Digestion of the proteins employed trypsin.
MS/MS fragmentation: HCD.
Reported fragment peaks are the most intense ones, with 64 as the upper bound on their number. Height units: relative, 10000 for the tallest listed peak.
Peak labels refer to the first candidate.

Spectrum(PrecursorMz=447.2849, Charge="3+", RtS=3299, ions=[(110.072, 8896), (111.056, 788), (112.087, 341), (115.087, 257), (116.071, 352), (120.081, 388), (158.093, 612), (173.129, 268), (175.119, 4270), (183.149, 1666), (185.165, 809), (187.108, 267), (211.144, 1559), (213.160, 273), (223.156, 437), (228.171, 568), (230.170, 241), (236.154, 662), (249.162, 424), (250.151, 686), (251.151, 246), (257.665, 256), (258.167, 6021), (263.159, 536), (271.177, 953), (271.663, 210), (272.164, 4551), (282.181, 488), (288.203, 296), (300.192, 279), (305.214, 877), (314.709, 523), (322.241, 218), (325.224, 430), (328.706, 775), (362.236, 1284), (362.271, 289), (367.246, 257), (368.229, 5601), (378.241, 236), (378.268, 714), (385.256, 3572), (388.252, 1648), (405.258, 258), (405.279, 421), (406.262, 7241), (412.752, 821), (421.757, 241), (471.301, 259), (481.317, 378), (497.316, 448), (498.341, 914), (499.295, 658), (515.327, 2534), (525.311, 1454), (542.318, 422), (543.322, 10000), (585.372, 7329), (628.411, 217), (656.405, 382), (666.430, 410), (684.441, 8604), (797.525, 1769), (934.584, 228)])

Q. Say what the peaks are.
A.
| m/z | ion |
|---|---|
| 175.12 | y1+ |
| 288.20 | y2+ |
| 385.26 | y3+ |
| 498.34 | y4+ |
| 585.37 | y5+ |
| 684.44 | y6+ |
| 797.53 | y7+ |
| 934.58 | y8+ |
| 406.26 | b1+ |
| 543.32 | b2+ |
| 272.16 | b2++ |
| 656.41 | b3+ |
| 328.71 | b3++ |
| 378.24 | b4++ |
| 421.76 | b5++ |
| 158.09 | y1-NH3+ |
| 271.18 | y2-NH3+ |
| 367.25 | y3-H2O+ |
| 368.23 | y3-NH3+ |
| 481.32 | y4-NH3+ |
| 666.43 | y6-H2O+ |
| 525.31 | b2-H2O+ |
| 263.16 | b2-H2O++ |
| 412.75 | b5-H2O++ |
| 378.27 | a1+ |
| 515.33 | a2+ |
| 628.41 | a3+ |
| 183.15 | int(IP-CO) |
| 185.17 | int(IV-CO) |
| 187.11 | int(VS) |
| 211.14 | int(IP) |
| 213.16 | int(IV) |
| 223.16 | int(HI-CO) |
| 251.15 | int(HI) |
| 282.18 | int(IVS-H2O) |
| 300.19 | int(IVS) |
| 110.07 | immonium H |
| 112.09 | immonium R-NH3 |
| 305.21 | intact tag |

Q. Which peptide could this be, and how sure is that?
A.
* (tmtpro)-THIVSIPLR: confident

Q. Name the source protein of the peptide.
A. Actin filament-associated protein 1 (AFAP1, Q8N556, Homo sapiens), residues 385 to 393.

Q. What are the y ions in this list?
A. y1, y2, y3, y4, y5, y6, y7 and y8.